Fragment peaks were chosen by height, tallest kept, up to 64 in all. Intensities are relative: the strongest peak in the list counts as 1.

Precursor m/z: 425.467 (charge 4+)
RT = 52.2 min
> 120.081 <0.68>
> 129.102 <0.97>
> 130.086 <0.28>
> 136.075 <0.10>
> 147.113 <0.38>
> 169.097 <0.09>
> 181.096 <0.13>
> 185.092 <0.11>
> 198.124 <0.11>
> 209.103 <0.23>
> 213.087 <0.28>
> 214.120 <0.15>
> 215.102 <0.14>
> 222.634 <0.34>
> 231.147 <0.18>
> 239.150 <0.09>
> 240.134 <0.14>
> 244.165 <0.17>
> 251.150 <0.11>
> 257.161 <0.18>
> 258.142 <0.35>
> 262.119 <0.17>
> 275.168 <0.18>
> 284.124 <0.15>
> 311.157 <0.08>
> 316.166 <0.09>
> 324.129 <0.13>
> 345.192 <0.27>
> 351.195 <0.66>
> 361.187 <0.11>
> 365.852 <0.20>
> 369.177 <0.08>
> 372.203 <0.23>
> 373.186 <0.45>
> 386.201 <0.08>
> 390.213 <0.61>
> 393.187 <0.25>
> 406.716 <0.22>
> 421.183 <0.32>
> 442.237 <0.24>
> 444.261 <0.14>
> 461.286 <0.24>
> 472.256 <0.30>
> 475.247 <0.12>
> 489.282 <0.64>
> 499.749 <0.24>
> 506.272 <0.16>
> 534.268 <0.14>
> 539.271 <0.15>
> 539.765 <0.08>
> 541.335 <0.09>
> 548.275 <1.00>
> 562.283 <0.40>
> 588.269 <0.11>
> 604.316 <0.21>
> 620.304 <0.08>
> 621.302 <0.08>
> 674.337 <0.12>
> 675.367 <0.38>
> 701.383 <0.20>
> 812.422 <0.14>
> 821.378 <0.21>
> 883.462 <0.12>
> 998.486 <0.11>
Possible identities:
1. KFNVDPDAHLSAEQK (99%)
Modifications: none
Elemental formula: C74H115N21O25
Explained intensity: 73%
Bonds covered: 11 of 14
Organism: Nematostella vectensis
Neutral mass: 1697.839 Da
Fragment annotation: y1+ 147.113 | y2+ 275.168 | y4+ 475.247 | y5+ 562.283 | y6+ 675.367 | y7+ 812.422 | y7++ 406.716 | y8+ 883.462 | y8++ 442.237 | y9+ 998.486 | y9++ 499.749 | y10++ 548.275 | y10+++ 365.852 | b3+ 390.213 | b4+ 489.282 | y1-H2O+ 129.102 | y1-NH3+ 130.086 | y2-H2O+ 257.161 | y2-NH3+ 258.142 | y3-H2O+ 386.201 | y10-H2O++ 539.271 | y10-NH3++ 539.765 | b3-H2O+ 372.203 | b3-NH3+ 373.186 | b4-NH3+ 472.256 | a4+ 461.286 | internal DP-CO 185.092 | internal AH 209.103 | internal DP 213.087 | internal NV 214.120 | internal VD 215.102 | internal HL 251.150 | internal FN 262.119 | internal PDA 284.124 | internal DAH 324.129 | internal FNV 361.187 | internal PDAH 421.183 | internal PDAHL 534.268 | internal PDAHLS 621.302 | immonium F 120.081

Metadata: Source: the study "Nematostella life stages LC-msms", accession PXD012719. The material is from Nematostella vectensis. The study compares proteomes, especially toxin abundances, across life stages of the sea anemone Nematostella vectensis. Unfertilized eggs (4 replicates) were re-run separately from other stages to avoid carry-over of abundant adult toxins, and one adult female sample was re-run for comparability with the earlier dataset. The digest was prepared with trypsin. Setup: Q Exactive, HCD.